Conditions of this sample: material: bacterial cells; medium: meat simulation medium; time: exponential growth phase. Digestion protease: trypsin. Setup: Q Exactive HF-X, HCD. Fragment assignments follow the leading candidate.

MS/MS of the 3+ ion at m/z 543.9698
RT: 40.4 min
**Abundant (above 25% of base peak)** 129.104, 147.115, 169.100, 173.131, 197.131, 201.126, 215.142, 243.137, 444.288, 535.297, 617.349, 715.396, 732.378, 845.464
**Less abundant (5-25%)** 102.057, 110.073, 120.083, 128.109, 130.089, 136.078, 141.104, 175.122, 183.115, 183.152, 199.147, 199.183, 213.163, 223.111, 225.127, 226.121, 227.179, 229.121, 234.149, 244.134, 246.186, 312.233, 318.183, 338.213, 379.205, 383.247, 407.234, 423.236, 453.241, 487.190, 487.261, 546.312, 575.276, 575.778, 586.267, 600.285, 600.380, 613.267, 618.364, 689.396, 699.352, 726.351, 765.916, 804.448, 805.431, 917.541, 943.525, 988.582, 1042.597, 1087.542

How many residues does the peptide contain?
It contains 16 residues.

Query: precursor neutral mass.
1628.888 Da; that is (m/z − 1.00728) times 3.

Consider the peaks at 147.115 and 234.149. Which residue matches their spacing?
The peaks are 87.034 apart, matching serine (S) with residue mass 87.032.

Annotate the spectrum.
y1 at 147.115 | y2 at 234.149 | y4 at 444.288 | y6 at 600.380 | y9 at 943.525 | y10 at 1042.597 | y15^2+ at 765.916 | b2 at 201.126 | b11 at 1087.542 | y1-18 at 129.104 | y1-17 at 130.089 | b2-18 at 183.115 | a2 at 173.131 | imm(E) at 102.057

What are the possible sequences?
1. VTGSDKVEVN(+0.98)GVPLSK (95%)

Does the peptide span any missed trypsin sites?
Yes; the enzyme missed 1, after K6.

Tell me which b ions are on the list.
b2 and b11.